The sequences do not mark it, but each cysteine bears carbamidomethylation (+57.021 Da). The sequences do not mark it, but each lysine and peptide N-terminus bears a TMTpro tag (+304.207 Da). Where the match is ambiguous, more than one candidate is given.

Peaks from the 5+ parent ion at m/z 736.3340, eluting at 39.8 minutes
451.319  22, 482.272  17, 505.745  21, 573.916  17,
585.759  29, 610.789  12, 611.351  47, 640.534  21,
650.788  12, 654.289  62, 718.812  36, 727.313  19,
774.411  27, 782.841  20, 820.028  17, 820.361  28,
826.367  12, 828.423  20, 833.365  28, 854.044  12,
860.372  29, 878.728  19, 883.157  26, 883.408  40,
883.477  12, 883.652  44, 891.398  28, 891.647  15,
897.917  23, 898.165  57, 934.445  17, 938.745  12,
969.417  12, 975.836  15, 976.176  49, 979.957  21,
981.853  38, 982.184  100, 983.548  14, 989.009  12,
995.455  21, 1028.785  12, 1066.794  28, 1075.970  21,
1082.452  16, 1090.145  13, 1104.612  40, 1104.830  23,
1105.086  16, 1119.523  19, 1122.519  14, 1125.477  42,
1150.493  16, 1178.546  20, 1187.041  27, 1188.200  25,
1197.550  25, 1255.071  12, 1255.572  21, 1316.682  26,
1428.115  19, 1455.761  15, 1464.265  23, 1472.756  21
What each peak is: 451.319 = y1 +K | 611.351 = y2 +C | 774.411 = y3 +Y | 934.445 = y4 +C | 1119.523 = y6 +GQ | 610.789 = y7 2+ +T | 979.957 = y14 2+ | 1255.071 = z20 2+ | 860.372 = b12 2+ | 573.916 = b12 3+ | 820.028 = b19 3+ | 482.272 = c1 +C | 505.745 = c5 2+ | 585.759 = c6 2+ +C | 654.289 = c7 2+ +H | 718.812 = c8 2+ +E | 782.841 = c10 2+ +AG | 833.365 = c11 2+ +T | 995.455 = c15 2+ | 1028.785 = c24 3+ | 820.361 = b19 3+ iso1 | 1255.572 = z20 2+ iso1
Peptide matches:
1. CRPCDCHEAGTAPGVCDPLTGQCYCK - 99%
PTMs: only the fixed ones
Elemental formula: C137[13C]14H239N41[15N]4O49S6
Mass error: +1.8 ppm
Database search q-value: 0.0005
Protein: Laminin subunit alpha-5 (LAMA5, O15230)
Position in protein: 1574-1599
Taxon: Homo sapiens
Residues the ladder does not order: R2-D5, A9-G10, P13-V15, C16-L19, G21-Q22

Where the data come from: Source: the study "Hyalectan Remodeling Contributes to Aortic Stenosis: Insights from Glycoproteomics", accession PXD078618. Derived from Homo sapiens. Recorded for this sample: material: aortic valve leaflet; extract: guanidine HCl extract, glycopeptide enriched (HILIC-Z); multiplexed groups: control valve, noncalcified and calcified regions of diseased valve, pooled reference. Enzyme used for proteolysis: trypsin. Fragmentation by EThcD; spectra measured on Orbitrap Ascend.